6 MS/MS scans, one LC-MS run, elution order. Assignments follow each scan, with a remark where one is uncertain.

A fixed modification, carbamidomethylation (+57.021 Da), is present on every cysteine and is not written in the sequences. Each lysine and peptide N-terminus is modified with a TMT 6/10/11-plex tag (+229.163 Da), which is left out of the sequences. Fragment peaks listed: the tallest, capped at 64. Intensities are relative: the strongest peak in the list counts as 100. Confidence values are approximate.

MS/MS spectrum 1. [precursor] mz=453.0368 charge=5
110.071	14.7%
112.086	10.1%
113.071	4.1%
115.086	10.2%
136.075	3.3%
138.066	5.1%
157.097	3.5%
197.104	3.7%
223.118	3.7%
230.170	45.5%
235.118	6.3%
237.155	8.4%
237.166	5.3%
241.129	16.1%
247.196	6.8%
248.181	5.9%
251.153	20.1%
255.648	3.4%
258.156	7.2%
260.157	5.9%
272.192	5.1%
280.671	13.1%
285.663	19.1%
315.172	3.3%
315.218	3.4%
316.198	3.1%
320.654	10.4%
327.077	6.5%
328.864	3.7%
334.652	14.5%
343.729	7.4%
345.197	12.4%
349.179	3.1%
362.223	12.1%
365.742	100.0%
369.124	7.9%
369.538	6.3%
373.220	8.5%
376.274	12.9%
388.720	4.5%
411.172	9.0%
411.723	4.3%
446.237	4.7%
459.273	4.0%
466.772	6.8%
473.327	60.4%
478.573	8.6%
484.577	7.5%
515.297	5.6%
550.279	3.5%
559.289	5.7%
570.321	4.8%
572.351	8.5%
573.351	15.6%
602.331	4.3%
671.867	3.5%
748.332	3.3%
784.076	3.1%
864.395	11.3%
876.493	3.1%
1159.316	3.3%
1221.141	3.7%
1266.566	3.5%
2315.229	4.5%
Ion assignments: 376.274 is y1 +K, 473.327 is y2 +P, 237.166 is y2++, 315.218 is y3++ +R, 365.742 is y4++ +T, 466.772 is y6++ +SD, 515.297 is y7++ +P, 602.331 is y9++ +SS, 345.197 is b1 +D, 251.153 is b2++ +R, 334.652 is b3++ +S[Phospho], 671.867 is y10-NH3++, 570.321 is b3-H3PO4, 285.663 is b3-H3PO4++, 235.118 is PH internal, 258.156 is TR internal, 110.071 is immonium H, 112.086 is immonium R-NH3, 230.170 is tag ion
Candidate sequences:
1. DRS[Phospho]PHRSSPSDTRPK - 95%

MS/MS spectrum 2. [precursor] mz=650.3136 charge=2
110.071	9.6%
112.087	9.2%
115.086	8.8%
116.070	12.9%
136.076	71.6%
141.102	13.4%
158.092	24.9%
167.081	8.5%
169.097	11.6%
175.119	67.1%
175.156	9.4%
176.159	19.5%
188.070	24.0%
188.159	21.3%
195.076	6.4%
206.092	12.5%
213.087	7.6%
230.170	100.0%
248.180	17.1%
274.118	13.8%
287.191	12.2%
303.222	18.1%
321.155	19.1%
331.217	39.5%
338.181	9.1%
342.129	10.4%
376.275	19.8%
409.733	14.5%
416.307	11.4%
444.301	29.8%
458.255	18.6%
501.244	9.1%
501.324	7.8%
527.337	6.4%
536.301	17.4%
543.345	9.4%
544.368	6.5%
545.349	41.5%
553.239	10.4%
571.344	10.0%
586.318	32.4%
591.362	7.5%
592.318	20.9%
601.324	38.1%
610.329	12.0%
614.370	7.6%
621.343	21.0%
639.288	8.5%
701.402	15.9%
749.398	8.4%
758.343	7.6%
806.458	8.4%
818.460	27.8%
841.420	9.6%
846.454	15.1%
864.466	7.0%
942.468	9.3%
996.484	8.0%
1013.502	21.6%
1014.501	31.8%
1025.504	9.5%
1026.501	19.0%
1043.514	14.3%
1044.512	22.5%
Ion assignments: 175.119 is y1 +R, 338.181 is y2 +Y, 501.244 is y3 +Y, 331.217 is b1 +T, 444.301 is b2 +I, 545.349 is b3 +T, 158.092 is y1-NH3, 321.155 is y2-NH3, 758.343 is y6-H3PO4, 527.337 is b3-H2O, 614.370 is b4-H2O, 701.402 is b5-H3PO4, 864.466 is b6-H3PO4, 303.222 is a1, 416.307 is a2, 601.324 is parent-H3PO4++, 112.087 is immonium R-NH3, 136.076 is immonium Y, 230.170 is tag ion
Candidate sequences:
1. TITSS[Phospho]YYR - 55%
2. TITS[Phospho]SYYR - 25%
3. TIT[Phospho]SSYYR - 15%
Positional isomers that this scan does not fully resolve.

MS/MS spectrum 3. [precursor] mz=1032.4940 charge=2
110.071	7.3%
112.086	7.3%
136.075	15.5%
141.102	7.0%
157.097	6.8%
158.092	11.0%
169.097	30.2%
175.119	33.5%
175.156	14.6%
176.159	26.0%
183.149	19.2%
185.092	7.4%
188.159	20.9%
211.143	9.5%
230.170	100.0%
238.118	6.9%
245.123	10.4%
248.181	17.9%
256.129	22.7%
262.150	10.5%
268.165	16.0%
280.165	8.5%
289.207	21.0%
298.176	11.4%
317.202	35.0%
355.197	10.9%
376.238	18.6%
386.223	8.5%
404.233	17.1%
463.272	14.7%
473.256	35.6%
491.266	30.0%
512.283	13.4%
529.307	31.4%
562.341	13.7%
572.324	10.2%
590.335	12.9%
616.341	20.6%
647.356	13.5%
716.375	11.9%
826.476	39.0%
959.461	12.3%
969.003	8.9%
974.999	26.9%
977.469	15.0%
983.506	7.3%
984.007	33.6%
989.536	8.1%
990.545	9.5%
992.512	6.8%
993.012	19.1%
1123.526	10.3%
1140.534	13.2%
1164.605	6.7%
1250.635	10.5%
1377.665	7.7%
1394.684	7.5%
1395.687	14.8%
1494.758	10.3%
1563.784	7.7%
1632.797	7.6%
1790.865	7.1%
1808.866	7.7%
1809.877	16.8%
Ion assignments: 175.119 is y1 +R, 262.150 is y2 +S, 529.307 is y5 +PAV, 616.341 is y6 +S, 826.476 is y8 +PI, 989.536 is y9 +Y, 1250.635 is y12 +SSS, 317.202 is b1 +S, 404.233 is b2 +S, 491.266 is b3 +S, 590.335 is b4 +V, 647.356 is b5 +G, 158.092 is y1-NH3, 245.123 is y2-NH3, 512.283 is y5-NH3, 386.223 is b2-H2O, 473.256 is b3-H2O, 572.324 is b4-H2O, 716.375 is b6-H3PO4, 977.469 is b9-H3PO4, 1140.534 is b10-H3PO4, 289.207 is a1, 376.238 is a2, 463.272 is a3, 562.341 is a4, 983.506 is parent-H3PO4++, 141.102 is PA-CO internal, 157.097 is VG internal, 169.097 is PA internal, 183.149 is PI-CO internal, 185.092 is SP internal, 211.143 is PI internal, 238.118 is SPA-H2O internal, 256.129 is SPA internal, 268.165 is PAV internal, 280.165 is PIS-H2O internal, 298.176 is PIS internal, 355.197 is SPAV internal, 112.086 is immonium R-NH3, 136.075 is immonium Y, 230.170 is tag ion, 990.545 is y9 isotope
Candidate sequences:
1. SSSVGS[Phospho]SSSYPISPAVSR - 95%

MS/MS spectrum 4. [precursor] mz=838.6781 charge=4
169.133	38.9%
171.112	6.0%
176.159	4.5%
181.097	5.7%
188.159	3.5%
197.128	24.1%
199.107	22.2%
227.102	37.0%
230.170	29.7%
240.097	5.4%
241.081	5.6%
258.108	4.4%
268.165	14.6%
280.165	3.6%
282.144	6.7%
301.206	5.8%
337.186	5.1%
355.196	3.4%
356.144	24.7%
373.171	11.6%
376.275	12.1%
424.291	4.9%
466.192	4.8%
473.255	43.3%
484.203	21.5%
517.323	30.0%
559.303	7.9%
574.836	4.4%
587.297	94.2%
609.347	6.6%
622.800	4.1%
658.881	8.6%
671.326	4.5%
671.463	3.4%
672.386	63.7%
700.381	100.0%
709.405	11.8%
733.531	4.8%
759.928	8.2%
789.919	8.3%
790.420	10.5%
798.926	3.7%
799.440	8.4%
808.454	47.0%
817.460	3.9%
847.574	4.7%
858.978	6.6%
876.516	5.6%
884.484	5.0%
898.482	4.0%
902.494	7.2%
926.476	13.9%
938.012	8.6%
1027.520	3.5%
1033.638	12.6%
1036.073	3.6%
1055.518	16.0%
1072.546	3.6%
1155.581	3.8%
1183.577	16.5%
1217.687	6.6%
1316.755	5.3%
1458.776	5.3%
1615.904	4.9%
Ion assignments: 376.275 is y1 +K, 733.531 is y2 +K, 847.574 is y3 +N, 424.291 is y3++, 1033.638 is y5 +GE, 517.323 is y5++, 574.836 is y6++ +D, 301.206 is b1 +A, 473.255 is b3 +GD, 587.297 is b4 +N, 700.381 is b5 +I, 926.476 is b7 +PE, 1055.518 is b8 +E, 1183.577 is b9 +Q, 1217.687 is y7-H3PO4, 609.347 is y7-H3PO4++, 1316.755 is y8-H3PO4, 658.881 is y8-H3PO4++, 709.405 is y9-H3PO4++, 759.928 is y10-H3PO4++, 1615.904 is y11-H3PO4, 808.454 is y11-H3PO4++, 858.978 is y12-H3PO4++, 902.494 is y13-H3PO4++, 938.012 is y14-H3PO4++, 1027.520 is y15-H2O++, 1036.073 is y16-H3PO4++, 559.303 is a4, 672.386 is a5, 898.482 is a7, 1155.581 is a9, 169.133 is PV-CO internal, 171.112 is VA internal, 181.097 is TP-H2O internal, 197.128 is PV internal, 199.107 is TP internal, 227.102 is PE internal, 240.097 is EQ-H2O internal, 258.108 is EQ internal, 268.165 is PVA internal, 355.196 is PVAS internal, 356.144 is PEE internal, 484.203 is PEEQ internal, 230.170 is tag ion
Candidate sequences:
1. AGDNIPEEQPVASTPTTVS[Phospho]DGENKK - 99%

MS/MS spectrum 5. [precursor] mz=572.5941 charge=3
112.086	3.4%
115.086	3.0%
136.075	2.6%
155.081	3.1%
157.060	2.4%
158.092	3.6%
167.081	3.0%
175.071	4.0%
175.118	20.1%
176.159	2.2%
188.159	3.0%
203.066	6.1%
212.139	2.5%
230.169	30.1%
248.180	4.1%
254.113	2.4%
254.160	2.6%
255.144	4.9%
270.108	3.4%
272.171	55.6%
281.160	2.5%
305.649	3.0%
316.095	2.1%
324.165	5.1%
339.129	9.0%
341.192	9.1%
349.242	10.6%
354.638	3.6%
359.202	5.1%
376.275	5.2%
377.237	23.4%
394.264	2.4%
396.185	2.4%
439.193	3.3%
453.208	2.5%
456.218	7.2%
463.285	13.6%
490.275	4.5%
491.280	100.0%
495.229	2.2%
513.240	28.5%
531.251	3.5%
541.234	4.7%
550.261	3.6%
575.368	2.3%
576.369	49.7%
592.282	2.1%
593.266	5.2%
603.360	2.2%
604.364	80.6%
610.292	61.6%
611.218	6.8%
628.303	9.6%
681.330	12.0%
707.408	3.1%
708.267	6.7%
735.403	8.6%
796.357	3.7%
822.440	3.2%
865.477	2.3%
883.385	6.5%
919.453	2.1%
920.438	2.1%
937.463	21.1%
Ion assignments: 175.118 is y1 +R, 272.171 is y2 +P, 611.218 is y5 +GDS[Phospho], 708.267 is y6 +P, 354.638 is y6++, 377.237 is b1 +F, 491.280 is b2 +N, 604.364 is b3 +L, 735.403 is b4 +M, 822.440 is b5 +S, 937.463 is b6 +D, 158.092 is y1-NH3, 254.160 is y2-H2O, 255.144 is y2-NH3, 341.192 is y3-H3PO4, 456.218 is y4-H3PO4, 513.240 is y5-H3PO4, 610.292 is y6-H3PO4, 305.649 is y6-H3PO4++, 681.330 is y7-H3PO4, 796.357 is y8-H3PO4, 883.385 is y9-H3PO4, 919.453 is b6-H2O, 920.438 is b6-NH3, 349.242 is a1, 463.285 is a2, 576.369 is a3, 707.408 is a4, 155.081 is PG internal, 175.071 is SD-CO internal, 203.066 is SD internal, 270.108 is PGD internal, 112.086 is immonium R-NH3, 230.169 is tag ion
Candidate sequences:
1. FNLMSDAPGDS[Phospho]PR - 99%

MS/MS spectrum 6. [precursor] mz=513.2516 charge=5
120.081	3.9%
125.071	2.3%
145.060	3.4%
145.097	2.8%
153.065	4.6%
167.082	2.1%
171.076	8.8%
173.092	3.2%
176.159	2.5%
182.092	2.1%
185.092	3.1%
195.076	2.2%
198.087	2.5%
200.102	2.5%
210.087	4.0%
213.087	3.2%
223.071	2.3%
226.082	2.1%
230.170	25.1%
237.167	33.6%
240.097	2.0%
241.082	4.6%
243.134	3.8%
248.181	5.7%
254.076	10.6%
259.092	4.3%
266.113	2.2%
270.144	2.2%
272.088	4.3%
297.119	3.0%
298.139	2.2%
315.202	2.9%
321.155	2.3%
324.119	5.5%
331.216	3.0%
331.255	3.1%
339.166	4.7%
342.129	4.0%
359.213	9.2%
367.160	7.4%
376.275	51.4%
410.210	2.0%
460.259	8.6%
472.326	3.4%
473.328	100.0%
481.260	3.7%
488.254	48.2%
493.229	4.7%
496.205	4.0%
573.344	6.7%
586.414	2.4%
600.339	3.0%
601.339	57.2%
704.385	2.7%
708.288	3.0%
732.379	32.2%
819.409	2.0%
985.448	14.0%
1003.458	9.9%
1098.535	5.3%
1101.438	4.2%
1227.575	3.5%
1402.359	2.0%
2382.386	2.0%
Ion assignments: 376.275 is y1 +K, 473.328 is y2 +P, 237.167 is y2++, 586.414 is y3 +I, 359.213 is b1 +E, 488.254 is b2 +E, 601.339 is b3 +L, 732.379 is b4 +M, 819.409 is b5 +S, 1101.438 is b7 +S[Phospho]D, 1003.458 is b7-H3PO4, 331.216 is a1, 460.259 is a2, 573.344 is a3, 704.385 is a4, 145.060 is GS internal, 145.097 is TA-CO internal, 173.092 is TA internal, 241.082 is EE-H2O internal, 243.134 is EL internal, 259.092 is EE internal, 230.170 is tag ion
Candidate sequences:
1. EELMSS[Phospho]DLEETAGSTSIPK - 80%
2. EELMSSDLEETAGS[Phospho]TSIPK - 5%
Positional isomers that this scan does not fully resolve.

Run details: The specimen is from Homo sapiens. Sample conditions: strain: KKU-213; material: biliary tract cancer cells; extract: IMAC phosphopeptide enrichment. The proteins were cleaved with trypsin. The peptides were measured on Q Exactive.